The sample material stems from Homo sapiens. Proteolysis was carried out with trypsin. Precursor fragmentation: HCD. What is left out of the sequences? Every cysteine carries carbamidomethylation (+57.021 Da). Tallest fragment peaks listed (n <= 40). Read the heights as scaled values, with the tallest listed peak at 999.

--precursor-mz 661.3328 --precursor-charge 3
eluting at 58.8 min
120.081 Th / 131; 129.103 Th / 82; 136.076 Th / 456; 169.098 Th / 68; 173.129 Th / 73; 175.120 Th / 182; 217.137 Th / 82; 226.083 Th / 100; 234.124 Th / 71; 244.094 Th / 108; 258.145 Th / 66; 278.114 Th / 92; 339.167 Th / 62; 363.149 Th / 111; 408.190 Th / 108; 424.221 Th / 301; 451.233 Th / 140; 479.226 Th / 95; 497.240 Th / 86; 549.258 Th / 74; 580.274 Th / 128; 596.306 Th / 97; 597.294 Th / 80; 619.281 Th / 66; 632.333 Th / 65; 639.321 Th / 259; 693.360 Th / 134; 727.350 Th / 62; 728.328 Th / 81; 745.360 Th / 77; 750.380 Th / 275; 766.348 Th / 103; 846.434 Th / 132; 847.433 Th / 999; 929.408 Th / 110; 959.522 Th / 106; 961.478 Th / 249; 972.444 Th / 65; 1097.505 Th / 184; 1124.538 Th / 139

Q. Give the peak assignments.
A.
* 847.433 = y7
* 136.076 = Y immonium
* 424.221 = y7(2+)
* 750.380 = y6
* 961.478 = y8
* 175.120 = y1
* 451.233 = y3
* 1124.538 = y9
* 693.360 = y5
* 120.081 = F immonium
* 580.274 = y4
* 244.094 = b2
* 226.083 = b2-H2O
* 596.306 = b6-H2O
* 278.114 = int(YN)
* 497.240 = b5-H2O
* 728.328 = b7-NH3
* 597.294 = b6-NH3
* 745.360 = b7
* 258.145 = int(SAV)
* 727.350 = b7-H2O
* 339.167 = b3-H2O

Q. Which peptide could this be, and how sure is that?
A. ENLSAVMLYNPGLEFER
Estimated confidence: 99%

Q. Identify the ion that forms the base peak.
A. The signal at m/z 847.433 corresponds to y7, namely the last 7 residues (PGLEFER), charge 1+.

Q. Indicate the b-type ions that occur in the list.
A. b2 and b7.

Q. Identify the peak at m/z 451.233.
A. The ion observed at m/z 451.233 is y3. It represents the last 3 residues (FER), charge 1+.